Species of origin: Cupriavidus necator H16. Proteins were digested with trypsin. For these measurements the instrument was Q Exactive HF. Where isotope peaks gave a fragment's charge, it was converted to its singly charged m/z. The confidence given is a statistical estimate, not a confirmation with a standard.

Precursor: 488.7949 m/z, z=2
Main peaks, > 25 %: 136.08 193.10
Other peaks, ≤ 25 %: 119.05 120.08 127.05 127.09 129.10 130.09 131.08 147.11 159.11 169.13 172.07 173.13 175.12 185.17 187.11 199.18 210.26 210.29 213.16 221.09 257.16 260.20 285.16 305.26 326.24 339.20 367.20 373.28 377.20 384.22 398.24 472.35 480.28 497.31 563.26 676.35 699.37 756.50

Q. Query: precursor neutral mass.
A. It is 975.575 Da, since (m/z − 1.00728) × 2 gives that value.

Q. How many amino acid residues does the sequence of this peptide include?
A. 9 residues in total.

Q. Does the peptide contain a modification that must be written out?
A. Nope.

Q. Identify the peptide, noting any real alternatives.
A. GYGNLVIIK (very high, 98%)

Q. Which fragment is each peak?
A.
mz,ion
136.08,imm Y
193.10,a2
285.16,internal GNL
147.11,y1
130.09,y1-NH3
756.50,y7
129.10,y1-H2O
260.20,y2
384.22,internal GNLV
221.09,b2
373.28,y3
172.07,internal GN
213.16,internal LV
472.35,y4
326.24,internal LVI
185.17,internal LV-CO
480.28,prec-NH3^2+

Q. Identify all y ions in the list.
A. y1, y2, y3, y4 and y7.